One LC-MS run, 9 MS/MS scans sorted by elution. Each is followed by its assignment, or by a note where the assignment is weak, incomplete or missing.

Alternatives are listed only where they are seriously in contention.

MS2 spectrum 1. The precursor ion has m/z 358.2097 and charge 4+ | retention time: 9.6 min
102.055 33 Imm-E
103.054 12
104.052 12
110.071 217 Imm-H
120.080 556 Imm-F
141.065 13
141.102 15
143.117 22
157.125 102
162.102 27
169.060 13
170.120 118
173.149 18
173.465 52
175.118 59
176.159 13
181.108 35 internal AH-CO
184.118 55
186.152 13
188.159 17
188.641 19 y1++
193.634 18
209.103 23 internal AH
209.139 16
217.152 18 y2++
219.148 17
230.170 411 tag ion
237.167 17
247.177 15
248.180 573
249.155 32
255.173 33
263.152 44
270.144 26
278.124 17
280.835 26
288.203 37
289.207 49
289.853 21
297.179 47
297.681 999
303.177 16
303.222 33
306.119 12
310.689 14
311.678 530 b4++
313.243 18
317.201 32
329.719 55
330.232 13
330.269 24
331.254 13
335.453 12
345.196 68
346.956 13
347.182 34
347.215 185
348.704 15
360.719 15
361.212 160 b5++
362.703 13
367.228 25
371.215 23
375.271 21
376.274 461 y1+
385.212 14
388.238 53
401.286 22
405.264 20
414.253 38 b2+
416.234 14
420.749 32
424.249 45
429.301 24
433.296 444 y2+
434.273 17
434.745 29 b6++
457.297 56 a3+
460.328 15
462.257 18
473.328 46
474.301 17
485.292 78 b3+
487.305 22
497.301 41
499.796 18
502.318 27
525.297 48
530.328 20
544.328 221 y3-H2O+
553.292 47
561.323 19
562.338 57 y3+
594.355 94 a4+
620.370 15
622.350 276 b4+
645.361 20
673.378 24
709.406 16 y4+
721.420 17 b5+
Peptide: (+229.16)-PSAHVFEGK(+229.16), probability 0.99
From protein: Xylosidase-like protein (CTHT_0011440, G0S0W1); Residues the ladder does not order: P1-S2

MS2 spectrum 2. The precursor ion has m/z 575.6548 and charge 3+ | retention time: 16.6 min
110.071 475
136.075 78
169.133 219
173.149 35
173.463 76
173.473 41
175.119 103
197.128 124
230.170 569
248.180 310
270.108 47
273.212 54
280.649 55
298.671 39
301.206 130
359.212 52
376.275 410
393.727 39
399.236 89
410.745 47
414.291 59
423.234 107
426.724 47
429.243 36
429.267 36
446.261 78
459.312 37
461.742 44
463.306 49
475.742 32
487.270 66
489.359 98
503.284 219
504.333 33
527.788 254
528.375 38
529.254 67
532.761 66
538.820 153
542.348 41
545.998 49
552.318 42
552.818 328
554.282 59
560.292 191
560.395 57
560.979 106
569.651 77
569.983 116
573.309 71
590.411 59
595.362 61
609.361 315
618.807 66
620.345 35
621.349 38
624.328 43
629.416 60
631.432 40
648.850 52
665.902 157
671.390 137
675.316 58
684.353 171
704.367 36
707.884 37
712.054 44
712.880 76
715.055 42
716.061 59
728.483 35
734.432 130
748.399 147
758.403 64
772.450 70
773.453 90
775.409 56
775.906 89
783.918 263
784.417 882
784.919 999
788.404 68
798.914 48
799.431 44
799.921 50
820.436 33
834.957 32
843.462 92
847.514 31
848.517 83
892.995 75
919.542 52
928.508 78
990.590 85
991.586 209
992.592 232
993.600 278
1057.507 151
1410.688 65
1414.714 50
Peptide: no peptide assigned

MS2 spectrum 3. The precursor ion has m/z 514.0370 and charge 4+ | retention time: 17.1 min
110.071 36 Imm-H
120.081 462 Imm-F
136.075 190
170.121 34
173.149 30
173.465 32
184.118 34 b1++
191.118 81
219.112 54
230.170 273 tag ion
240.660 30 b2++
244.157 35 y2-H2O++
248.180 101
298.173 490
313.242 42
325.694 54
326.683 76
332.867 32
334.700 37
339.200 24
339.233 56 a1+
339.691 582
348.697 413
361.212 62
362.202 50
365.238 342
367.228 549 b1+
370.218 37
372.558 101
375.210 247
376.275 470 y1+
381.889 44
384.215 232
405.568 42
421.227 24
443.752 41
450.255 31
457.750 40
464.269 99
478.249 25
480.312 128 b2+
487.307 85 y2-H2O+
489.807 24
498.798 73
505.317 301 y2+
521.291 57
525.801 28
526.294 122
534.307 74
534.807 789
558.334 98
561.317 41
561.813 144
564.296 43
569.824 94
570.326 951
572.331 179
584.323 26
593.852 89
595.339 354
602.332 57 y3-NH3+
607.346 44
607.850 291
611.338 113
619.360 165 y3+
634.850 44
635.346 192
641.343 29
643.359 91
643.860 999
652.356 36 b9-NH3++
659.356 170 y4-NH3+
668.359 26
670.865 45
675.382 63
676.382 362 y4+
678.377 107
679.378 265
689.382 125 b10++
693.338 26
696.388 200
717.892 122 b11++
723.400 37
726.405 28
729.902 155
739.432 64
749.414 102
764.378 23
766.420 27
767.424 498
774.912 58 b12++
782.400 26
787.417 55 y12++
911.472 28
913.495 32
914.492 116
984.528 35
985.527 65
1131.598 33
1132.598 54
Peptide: (+229.16)-HIVFTSVERGGNEK(+229.16), carrying a sodium ion in place of a proton (+21.982 Da) at an undetermined site, probability 0.35; alternatively something unlisted, probability 0.65

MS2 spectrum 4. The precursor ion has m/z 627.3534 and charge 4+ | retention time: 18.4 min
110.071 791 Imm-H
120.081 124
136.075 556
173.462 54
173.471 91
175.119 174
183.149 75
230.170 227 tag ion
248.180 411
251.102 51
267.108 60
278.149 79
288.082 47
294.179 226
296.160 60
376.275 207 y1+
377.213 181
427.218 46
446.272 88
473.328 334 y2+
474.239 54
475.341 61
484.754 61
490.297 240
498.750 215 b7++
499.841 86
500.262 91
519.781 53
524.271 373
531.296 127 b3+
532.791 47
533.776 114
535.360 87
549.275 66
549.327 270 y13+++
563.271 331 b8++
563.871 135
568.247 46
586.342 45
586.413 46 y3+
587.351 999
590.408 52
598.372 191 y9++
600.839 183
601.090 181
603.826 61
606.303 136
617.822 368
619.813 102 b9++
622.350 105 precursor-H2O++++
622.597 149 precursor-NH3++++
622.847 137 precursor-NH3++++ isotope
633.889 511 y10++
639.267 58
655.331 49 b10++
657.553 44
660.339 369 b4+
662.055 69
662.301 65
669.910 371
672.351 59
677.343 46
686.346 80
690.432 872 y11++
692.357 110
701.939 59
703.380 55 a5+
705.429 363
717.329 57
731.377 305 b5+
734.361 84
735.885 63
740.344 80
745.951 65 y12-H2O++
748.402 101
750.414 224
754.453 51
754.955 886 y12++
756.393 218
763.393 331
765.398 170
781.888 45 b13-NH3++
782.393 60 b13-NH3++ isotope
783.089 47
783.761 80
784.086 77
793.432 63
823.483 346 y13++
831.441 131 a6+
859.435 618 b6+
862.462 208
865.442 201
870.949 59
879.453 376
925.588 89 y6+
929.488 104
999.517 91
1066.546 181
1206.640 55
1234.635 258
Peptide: (+229.16)-TAEEAQHELAGGRPELLPK(+229.16) selected as M+2, probability 0.99
From protein: Uncharacterized protein (CTHT_0023170, G0S4Q6); Residues the ladder does not order: T1-E3, G11-R13, P14-L16

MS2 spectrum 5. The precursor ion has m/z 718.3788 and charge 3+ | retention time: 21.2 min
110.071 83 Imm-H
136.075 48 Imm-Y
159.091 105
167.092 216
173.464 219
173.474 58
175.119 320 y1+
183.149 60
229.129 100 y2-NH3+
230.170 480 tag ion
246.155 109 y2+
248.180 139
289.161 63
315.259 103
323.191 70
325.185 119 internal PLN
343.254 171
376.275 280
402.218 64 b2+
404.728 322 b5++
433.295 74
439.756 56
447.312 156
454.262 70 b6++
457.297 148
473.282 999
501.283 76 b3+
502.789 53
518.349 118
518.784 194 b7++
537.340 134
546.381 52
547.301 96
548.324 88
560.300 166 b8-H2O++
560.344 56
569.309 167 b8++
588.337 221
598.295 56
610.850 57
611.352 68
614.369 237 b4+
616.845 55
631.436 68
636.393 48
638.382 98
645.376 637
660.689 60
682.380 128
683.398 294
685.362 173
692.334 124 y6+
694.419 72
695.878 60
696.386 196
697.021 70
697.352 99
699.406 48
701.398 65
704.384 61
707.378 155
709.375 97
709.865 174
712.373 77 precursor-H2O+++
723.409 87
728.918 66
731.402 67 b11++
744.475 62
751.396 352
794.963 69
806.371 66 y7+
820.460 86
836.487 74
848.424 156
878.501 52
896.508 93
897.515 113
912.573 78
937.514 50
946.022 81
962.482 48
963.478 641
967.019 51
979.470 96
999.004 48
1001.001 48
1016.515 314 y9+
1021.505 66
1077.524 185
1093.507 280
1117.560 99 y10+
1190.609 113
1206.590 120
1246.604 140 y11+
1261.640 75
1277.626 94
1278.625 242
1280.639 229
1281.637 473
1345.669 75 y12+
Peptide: (+229.16)-GDVIH(+57.02)VETPLNPYGEAR, probability 0.90
From protein: Putative pyridoxal phosphate binding protein (CTHT_0003130, G0RZJ0); Residues the ladder does not order: G1-D2, P9-L10, P12-E15

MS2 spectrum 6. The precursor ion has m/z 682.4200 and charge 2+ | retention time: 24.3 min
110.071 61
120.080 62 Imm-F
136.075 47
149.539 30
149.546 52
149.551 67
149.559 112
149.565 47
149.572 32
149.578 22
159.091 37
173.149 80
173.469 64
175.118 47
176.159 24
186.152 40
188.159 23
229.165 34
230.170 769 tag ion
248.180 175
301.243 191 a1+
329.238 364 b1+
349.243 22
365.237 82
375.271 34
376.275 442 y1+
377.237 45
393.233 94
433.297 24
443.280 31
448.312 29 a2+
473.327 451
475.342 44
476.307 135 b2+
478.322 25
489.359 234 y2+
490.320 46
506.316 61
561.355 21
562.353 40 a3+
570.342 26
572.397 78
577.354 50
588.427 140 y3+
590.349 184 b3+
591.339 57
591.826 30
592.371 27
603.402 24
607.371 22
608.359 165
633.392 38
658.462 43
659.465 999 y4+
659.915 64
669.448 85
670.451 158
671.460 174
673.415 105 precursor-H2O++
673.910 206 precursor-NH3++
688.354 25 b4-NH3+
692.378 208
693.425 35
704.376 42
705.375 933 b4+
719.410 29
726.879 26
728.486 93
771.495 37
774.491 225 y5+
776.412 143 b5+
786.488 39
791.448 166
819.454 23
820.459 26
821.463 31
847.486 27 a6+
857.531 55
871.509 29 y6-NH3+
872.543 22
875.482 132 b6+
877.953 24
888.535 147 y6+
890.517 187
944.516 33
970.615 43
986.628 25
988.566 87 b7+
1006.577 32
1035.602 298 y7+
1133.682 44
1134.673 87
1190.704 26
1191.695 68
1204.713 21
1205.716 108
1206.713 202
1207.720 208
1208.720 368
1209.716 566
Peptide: (+229.16)-VFNN(+0.98)AVLK(+229.16), probability 0.99
From protein: NAD-specific glutamate dehydrogenase (CTHT_0027020, G0S6V6); Residues the ladder does not order: none

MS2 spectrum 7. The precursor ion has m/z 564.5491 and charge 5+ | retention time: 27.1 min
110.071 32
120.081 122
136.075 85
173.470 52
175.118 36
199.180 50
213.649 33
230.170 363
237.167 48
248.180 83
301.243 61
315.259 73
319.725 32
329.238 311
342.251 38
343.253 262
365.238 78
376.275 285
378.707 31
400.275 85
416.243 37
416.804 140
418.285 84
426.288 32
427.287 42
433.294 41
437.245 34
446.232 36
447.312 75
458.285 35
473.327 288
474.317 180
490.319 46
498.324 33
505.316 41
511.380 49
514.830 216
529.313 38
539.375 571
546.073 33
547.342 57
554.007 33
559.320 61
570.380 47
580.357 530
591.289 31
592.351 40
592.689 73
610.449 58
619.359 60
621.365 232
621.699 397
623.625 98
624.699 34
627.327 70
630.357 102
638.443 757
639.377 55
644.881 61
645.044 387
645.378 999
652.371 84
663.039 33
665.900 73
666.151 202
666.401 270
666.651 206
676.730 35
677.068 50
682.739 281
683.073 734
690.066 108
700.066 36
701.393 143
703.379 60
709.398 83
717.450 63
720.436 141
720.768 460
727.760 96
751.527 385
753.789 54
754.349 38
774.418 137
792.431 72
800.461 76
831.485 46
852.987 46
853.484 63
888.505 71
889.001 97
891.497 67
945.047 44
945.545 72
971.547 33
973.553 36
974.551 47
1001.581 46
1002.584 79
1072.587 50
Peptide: no reliable match

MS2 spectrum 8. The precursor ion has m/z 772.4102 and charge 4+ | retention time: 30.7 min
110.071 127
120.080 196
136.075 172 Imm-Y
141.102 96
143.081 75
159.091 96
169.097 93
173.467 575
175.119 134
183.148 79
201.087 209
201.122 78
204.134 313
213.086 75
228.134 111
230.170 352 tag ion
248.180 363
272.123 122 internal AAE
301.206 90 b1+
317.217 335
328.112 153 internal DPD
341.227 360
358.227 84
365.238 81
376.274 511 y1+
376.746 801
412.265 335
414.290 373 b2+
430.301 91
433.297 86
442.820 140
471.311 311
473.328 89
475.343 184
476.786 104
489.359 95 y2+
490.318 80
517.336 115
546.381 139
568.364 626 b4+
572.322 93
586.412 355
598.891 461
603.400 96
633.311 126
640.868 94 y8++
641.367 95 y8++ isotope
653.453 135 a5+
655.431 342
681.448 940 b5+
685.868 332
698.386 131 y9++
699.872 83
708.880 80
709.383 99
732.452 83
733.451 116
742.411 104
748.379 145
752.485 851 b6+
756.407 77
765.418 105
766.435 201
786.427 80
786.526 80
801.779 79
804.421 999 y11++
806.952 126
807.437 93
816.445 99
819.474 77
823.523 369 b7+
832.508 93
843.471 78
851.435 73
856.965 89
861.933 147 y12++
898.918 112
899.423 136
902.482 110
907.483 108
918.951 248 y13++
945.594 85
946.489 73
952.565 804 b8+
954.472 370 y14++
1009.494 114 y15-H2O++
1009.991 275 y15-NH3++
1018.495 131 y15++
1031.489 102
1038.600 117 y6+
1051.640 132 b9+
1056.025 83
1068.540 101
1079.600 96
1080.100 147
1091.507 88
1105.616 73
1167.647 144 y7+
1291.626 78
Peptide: (+229.16)-ALPGLAAEVQANDPDDIEYE(+57.02)SLLK(+229.16), probability 0.60; alternatively something unlisted, probability 0.40

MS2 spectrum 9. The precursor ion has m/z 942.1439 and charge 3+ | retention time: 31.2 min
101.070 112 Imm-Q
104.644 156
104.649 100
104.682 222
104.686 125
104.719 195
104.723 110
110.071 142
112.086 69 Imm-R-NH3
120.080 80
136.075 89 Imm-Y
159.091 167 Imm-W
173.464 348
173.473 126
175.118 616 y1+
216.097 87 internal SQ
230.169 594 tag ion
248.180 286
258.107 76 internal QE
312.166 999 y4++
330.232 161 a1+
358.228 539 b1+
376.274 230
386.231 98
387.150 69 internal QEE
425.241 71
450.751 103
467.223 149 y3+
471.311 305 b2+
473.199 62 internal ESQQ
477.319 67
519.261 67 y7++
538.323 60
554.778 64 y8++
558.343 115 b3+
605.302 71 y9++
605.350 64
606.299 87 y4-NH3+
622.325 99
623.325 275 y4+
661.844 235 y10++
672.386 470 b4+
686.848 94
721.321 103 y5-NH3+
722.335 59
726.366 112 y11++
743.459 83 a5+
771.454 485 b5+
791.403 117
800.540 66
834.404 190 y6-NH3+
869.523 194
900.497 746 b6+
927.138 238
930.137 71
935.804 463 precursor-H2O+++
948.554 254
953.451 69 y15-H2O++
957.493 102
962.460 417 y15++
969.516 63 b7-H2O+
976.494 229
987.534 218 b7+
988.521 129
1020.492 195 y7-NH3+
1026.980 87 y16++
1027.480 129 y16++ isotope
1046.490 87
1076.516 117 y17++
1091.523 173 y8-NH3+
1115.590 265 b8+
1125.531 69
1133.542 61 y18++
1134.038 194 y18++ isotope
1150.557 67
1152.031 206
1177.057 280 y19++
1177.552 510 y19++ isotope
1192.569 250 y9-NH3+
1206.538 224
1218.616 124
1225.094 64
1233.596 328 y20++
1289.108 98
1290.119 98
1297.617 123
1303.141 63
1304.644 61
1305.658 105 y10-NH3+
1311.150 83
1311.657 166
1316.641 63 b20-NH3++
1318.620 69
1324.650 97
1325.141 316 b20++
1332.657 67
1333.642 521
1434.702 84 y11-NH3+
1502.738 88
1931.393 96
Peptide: (+229.16)-QLSNVESQQEELTAWLDRYER selected as M+1, probability 0.99
From protein: Nucleoporin NSP1 (NSP1, G0SBQ3); Residues the ladder does not order: Q9-E10, W15-D17, Y19-E20

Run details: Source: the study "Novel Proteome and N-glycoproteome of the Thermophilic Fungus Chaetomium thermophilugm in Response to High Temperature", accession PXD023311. The sample derives from Thermochaetoides thermophila. Sample details: strain: CGMCC 3.17990; material: mycelium; medium: CCM medium; time: 3 days growth; temperature: 30, 50 and 55 °C mixed in one TMT set; fraction: 12. The enzyme used for digestion was trypsin. Which instrument and fragmentation? Q Exactive Plus and HCD.